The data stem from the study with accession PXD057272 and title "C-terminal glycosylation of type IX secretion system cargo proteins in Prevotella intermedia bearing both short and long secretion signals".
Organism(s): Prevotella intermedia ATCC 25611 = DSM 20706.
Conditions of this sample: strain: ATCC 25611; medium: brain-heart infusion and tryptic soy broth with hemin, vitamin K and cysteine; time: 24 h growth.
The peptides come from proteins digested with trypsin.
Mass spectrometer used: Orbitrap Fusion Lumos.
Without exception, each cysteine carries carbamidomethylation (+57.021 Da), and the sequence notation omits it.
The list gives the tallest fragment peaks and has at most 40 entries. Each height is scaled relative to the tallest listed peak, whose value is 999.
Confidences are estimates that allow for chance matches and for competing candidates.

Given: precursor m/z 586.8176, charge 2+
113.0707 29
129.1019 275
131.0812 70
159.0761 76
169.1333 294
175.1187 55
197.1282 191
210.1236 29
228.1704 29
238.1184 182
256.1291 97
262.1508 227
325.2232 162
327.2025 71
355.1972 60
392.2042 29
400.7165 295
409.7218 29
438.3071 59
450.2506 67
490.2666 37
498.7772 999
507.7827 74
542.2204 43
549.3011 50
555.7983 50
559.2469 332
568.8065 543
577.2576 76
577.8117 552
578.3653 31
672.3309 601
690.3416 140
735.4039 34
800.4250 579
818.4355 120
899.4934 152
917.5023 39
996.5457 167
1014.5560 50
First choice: GTPVKIEGESR
Est. probability: 99%
Alternative assignments: nothing close
Modified residues: none
Mass error: +0.8 ppm
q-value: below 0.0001
Protein match: Outer membrane protein beta-barrel domain-containing protein (CTI16_07060, A0A2G8I5Q7)
Position in protein: 68-78
Taxon: Prevotella intermedia
Residues the ladder does not order: G1-T2, E7-E9
Ion assignments: [(498.7772, "y9-H2O²⁺"), (672.3309, "y6-H2O"), (800.4250, "y7-H2O"), (577.8117, "p-H2O²⁺"), (559.2469, "y5-H2O"), (400.7165, "y7-H2O²⁺"), (169.1333, "internal-PV-CO"), (262.1508, "y2"), (197.1282, "internal-PV"), (238.1184, "b3-H2O"), (996.5457, "y9-H2O"), (325.2232, "internal-PVK"), (899.4934, "y8-H2O"), (690.3416, "y6"), (818.4355, "y7"), (256.1291, "b3"), (159.0761, "b2"), (577.2576, "y5"), (507.7827, "y9²⁺"), (327.2025, "a4"), (131.0812, "a2"), (450.2506, "y8-H2O²⁺"), (355.1972, "b4"), (438.3071, "internal-PVKI"), (175.1187, "y1"), (549.3011, "y10-H2O²⁺"), (1014.5560, "y9"), (917.5023, "y8"), (578.3653, "b6-H2O"), (228.1704, "internal-VK"), (409.7218, "y7²⁺")]